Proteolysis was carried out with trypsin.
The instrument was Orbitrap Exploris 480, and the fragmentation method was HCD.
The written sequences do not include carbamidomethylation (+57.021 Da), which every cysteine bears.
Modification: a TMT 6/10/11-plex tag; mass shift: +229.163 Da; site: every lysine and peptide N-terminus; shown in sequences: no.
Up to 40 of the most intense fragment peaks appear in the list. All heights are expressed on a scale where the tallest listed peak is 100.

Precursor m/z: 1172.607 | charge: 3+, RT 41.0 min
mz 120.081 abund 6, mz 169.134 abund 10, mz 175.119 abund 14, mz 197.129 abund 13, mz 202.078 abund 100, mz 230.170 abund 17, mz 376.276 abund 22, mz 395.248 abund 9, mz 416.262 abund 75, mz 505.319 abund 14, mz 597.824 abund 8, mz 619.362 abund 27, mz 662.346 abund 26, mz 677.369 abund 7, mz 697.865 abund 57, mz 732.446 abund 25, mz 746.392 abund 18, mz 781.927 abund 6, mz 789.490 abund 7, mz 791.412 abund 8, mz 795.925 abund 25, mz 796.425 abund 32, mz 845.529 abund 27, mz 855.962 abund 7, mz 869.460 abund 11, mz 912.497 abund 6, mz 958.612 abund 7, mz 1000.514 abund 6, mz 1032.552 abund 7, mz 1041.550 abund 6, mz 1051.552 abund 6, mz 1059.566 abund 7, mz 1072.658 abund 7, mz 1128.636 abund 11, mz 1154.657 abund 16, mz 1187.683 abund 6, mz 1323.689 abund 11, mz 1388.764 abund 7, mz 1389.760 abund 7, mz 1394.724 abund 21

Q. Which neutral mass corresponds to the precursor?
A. First m/z − 1.00728, then × 3: 3514.799 Da.

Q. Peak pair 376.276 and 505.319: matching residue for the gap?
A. The gap comes to 129.043. The residue that fits is glutamate (E), residue mass 129.043.

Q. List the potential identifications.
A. SKDFEEEAPVFFNENSDNILLNEK (firm)

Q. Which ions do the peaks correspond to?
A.
120.08 → immonium F
169.13 → internal PV-CO
197.13 → internal PV
230.17 → whole tag
376.28 → y_1+
395.25 → b_3++
505.32 → y_2+
597.82 → b_6++
619.36 → y_3+
662.35 → b_7++
697.87 → b_8++
732.45 → y_4+
746.39 → b_9++
789.49 → b_3+
795.93 → b_10++
796.43 → b_10++ 13C
845.53 → y_5+
869.46 → b_11++
958.61 → y_6+
1072.66 → y_7+
1187.68 → y_8+
1323.69 → b_7+
1388.76 → y_10+
1389.76 → y_10+ 13C
1394.72 → b_8+